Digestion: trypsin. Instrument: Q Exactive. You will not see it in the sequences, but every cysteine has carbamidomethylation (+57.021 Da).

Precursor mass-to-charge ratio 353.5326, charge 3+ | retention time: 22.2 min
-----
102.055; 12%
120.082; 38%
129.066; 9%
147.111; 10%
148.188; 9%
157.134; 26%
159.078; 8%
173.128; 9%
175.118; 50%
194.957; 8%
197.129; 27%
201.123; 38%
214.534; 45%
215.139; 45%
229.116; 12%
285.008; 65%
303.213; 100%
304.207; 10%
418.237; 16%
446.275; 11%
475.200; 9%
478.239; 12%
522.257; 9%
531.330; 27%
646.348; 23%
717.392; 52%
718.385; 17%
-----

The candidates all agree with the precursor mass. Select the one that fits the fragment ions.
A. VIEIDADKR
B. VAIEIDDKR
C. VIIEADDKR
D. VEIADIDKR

Choice D (VEIADIDKR).

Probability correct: 99%
Peak labels:
* 175.118 = y1+
* 303.213 = y2+
* 418.237 = y3+
* 531.330 = y4+
* 646.348 = y5+
* 717.392 = y6+
* 229.116 = b2+
* 201.123 = a2+
* 102.055 = imm. E